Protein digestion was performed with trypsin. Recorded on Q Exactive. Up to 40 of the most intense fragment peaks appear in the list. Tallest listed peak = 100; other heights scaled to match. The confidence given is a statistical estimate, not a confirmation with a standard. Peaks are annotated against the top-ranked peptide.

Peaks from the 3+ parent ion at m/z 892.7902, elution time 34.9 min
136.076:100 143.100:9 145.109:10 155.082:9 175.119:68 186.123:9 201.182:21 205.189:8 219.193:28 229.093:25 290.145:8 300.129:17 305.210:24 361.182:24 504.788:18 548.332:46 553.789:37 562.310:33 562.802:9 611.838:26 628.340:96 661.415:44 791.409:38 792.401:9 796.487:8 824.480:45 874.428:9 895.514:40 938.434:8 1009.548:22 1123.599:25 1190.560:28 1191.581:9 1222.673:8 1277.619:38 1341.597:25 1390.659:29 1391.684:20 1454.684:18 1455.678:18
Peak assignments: imm(Y) at 136.076; internal PG at 155.082; y1+ at 175.119; internal NN at 229.093; y2+ at 290.145; internal ANN at 300.129; cleaved tag at 305.210; y3+ at 361.182; b2+ at 548.332; b7-NH3++ at 553.789; b7++ at 562.310; b8++ at 611.838; y6+ at 628.340; b3+ at 661.415; y7+ at 791.409; a4+ at 796.487; b4+ at 824.480; b5+ at 895.514; y8+ at 938.434; b6+ at 1009.548; b7+ at 1123.599; b8+ at 1222.673; y13+ at 1341.597; y14+ at 1454.684; y14+ iso1 at 1455.678
What it could be: {"K[iTRAQ8plex]DLYANNVLSGGTTM[Oxidation]YPGIADR": "99%"}
Elemental formula: C109[13C]7H186N31[15N]O38S
Calculated mass: 2675.3532 Da
Matched intensity: 76%
Neutral mass: 2675.349 Da
Residues the ladder does not order: K1-D2, S10-T14, P17-I19